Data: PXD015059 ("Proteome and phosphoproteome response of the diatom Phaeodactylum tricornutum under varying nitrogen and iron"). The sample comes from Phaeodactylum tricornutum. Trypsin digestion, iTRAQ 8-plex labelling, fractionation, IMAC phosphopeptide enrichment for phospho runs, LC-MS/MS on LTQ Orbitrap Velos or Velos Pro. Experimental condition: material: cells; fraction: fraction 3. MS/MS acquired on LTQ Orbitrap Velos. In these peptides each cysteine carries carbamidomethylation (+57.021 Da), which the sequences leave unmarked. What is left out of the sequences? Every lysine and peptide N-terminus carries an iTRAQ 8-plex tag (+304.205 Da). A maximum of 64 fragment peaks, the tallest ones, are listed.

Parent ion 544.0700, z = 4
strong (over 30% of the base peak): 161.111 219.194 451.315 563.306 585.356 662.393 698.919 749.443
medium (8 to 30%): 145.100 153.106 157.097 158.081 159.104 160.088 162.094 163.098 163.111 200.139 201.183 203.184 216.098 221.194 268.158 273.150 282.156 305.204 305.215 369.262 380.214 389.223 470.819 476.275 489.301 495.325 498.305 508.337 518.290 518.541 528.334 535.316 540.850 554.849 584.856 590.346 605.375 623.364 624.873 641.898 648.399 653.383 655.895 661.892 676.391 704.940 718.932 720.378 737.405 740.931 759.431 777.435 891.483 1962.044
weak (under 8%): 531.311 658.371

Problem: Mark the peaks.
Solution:
y5^2+ 585.356
b3 563.306
y8^2+ 749.443
y1 451.315
y7^2+ 698.919
y4^2+ 528.334
b6 891.483
b4 676.391
y3^2+ 470.819
y8-NH3^2+ 740.931
b2 476.275
y6^2+ 641.898
intact tag 305.215
a4 648.399
b5 777.435
a3 535.316
b5-H2O 759.431

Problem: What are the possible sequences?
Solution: GNSITNINDGKK (confidence 99%)

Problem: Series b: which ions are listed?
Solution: b2, b3, b4, b5 and b6.